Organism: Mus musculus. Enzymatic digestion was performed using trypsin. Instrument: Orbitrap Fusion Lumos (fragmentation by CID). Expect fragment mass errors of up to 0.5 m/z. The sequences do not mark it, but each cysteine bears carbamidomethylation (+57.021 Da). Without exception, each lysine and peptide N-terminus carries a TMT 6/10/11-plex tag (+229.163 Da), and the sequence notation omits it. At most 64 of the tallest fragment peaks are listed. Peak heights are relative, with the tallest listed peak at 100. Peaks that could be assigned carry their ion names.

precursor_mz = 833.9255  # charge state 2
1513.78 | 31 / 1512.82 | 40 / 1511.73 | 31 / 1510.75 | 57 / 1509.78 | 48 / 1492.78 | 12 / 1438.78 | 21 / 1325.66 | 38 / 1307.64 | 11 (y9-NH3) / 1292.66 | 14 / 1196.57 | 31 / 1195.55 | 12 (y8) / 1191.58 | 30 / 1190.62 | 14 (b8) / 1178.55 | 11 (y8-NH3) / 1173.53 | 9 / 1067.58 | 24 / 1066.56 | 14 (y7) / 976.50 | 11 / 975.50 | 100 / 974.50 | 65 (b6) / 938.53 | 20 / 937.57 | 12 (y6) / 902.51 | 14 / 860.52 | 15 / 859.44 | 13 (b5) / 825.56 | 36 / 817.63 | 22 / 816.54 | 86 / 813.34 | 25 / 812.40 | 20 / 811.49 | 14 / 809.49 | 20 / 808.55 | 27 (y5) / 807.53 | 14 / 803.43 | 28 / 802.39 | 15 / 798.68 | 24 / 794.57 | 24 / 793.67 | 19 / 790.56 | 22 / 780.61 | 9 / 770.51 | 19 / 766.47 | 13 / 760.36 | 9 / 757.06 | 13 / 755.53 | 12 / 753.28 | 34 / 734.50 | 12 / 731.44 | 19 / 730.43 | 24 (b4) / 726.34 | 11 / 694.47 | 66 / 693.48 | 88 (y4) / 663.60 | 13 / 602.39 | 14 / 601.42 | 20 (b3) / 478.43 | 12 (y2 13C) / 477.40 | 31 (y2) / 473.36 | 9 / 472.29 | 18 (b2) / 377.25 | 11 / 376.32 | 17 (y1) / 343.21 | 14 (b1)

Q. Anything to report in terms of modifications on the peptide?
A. None.

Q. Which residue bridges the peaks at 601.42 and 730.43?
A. The gap amounts to 129.01; the matching residue is glutamate (E) at residue mass 129.04.

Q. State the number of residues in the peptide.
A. 10 residues in total.

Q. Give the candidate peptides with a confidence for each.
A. LEEEEDSETK
Confidence in the match: very high
Other candidates: nothing close

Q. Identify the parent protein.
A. Vacuolar protein sorting-associated protein 33B (Vps33b, P59016), residues 210 to 219.

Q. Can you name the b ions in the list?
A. b1, b2, b3, b4, b5, b6 and b8.

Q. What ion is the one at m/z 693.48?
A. m/z 693.48 represents y4, namely the last 4 residues (SETK), charge 1+.